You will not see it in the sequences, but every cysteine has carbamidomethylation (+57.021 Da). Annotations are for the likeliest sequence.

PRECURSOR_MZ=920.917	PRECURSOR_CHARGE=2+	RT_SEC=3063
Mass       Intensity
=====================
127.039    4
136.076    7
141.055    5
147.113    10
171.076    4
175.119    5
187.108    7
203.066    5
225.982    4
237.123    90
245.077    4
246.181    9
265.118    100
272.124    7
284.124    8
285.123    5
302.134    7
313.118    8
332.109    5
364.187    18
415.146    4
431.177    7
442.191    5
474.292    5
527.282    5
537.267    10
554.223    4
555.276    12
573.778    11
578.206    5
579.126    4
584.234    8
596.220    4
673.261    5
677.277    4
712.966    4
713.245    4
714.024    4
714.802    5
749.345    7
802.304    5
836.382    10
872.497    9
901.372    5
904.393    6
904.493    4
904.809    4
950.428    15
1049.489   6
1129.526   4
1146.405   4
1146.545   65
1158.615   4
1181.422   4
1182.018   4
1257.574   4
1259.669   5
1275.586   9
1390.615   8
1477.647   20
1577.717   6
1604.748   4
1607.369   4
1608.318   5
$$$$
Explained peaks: [(136.076, "immonium Y"), (147.113, "y1+"), (187.108, "int. VS"), (203.066, "int. SD"), (237.123, "a2+"), (245.077, "int. DE"), (246.181, "y2+"), (265.118, "b2+"), (284.124, "int. VSD-H2O"), (302.134, "int. VSD"), (332.109, "int. SDE"), (364.187, "b3+"), (431.177, "int. VSDE"), (474.292, "y4+"), (573.778, "y10++"), (673.261, "int. PVNSCD"), (677.277, "b6-H2O+"), (749.345, "y6+"), (836.382, "y7+"), (950.428, "y8+"), (1049.489, "y9+"), (1129.526, "y10-NH3+"), (1146.545, "y10+"), (1257.574, "y11-H2O+"), (1275.586, "y11+"), (1390.615, "y12+"), (1477.647, "y13+")]
Assignment: TYVSDEPVNSCDEVVK (secure, 99%)
Formula: C77H121N19O31S | Monoisotopic mass: 1839.8197 Da | Bond coverage: 12 of 15 | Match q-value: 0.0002 | Protein match: Transcription elongation factor SPT6 (A0A0F7SV41) | Species: Phaffia rhodozyma | Observed mass: 1839.819 Da | Residues whose order the peaks leave open: T1-Y2, C11-D12, E13-V14

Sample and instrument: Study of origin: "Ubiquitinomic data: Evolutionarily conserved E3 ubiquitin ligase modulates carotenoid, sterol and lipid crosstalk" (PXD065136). Material from Phaffia rhodozyma was analysed. Sample details: strain: CBS 6938; genotype: wild type; material: cells; time: 12 h culture; extract: K-ε-GG ubiquitin remnant peptide enrichment. Digest: trypsin. Fragment spectra were generated by HCD and measured on Q Exactive HF-X.